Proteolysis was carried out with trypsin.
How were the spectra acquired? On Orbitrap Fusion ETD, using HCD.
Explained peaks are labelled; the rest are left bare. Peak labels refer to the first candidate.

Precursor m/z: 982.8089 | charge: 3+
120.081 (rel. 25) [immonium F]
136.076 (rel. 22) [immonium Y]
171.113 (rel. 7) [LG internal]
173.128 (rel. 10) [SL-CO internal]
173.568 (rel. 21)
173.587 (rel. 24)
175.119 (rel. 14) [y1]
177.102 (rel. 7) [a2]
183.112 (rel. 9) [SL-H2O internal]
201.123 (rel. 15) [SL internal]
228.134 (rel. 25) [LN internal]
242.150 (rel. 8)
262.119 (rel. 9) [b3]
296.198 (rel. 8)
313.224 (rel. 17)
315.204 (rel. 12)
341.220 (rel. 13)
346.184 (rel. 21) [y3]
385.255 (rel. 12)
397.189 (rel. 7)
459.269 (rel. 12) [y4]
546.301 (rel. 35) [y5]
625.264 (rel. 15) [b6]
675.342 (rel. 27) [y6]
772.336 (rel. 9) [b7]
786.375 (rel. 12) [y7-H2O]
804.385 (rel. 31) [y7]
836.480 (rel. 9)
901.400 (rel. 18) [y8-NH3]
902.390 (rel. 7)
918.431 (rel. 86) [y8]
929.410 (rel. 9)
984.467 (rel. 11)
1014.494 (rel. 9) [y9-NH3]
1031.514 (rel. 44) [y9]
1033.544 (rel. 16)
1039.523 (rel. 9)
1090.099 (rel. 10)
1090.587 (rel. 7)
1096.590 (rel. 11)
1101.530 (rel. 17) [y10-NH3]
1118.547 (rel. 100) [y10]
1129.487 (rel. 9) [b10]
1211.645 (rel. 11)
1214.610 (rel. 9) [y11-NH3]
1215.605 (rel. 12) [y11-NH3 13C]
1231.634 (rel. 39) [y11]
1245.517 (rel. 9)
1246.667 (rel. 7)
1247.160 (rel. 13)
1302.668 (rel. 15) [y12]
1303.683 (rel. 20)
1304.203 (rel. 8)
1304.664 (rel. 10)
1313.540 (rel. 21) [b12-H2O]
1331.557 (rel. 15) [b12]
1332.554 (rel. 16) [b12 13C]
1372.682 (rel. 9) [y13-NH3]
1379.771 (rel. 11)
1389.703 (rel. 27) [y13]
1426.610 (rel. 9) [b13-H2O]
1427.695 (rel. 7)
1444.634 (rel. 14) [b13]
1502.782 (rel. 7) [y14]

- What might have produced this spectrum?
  {"GFGYAEFEDLDSLLSALSLNEESLGNR": 0.99}

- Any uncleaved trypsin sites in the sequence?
  Zero missed sites.

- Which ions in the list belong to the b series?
  b3, b6, b7, b10, b12 and b13.

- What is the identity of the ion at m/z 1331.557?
  Assignment for m/z 1331.557: b12, i.e. the first 12 residues (GFGYAEFEDLDS), charge 1+.

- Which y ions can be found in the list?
  y1, y3, y4, y5, y6, y7, y8, y9, y10, y11, y12, y13 and y14.